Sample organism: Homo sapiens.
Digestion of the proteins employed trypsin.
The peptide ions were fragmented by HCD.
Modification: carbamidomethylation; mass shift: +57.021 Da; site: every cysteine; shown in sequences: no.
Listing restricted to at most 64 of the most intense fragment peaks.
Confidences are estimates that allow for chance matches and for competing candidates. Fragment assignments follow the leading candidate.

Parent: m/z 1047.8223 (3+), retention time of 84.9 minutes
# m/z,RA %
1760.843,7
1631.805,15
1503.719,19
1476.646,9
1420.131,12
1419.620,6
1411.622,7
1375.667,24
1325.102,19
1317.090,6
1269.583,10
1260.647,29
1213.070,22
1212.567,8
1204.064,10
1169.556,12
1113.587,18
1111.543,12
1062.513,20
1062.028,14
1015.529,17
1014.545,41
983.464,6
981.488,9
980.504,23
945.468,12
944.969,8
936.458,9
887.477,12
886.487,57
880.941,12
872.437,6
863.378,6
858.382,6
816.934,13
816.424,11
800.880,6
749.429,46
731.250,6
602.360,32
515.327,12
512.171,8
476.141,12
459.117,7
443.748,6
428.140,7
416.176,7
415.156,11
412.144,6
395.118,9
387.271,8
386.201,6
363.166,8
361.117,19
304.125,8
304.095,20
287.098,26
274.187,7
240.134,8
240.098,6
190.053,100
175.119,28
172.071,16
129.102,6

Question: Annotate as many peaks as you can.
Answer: y1 +R 175.119; y2 +V 274.187; y3 +I 387.271; y4 +Q 515.327; y5 +S 602.360; y6 +F 749.429; y7 +H 886.487; y7²⁺ 443.748; y8 +Q 1014.545; y16²⁺ 980.504; y17²⁺ +Y 1062.028; b1 +(+42.01)-M(+15.99) 190.053; b2 +N 304.095; b3 +G 361.117; b4 +D 476.141; y14-NH3²⁺ 872.437; b2-CH4SO 240.098; b4-CH4SO 412.144; b4-NH3 459.117; int. NG 172.071; int. NGD 287.098; int. YAQ 363.166; int. QEK 386.201; int. NGDQ 415.156; int. NSDV 416.176

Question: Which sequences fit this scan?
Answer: (+42.01)-M(+15.99)NGDQNSDVYAQEKQDFVQHFSQIVR - 99%

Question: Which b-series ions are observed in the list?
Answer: b1, b2, b3 and b4.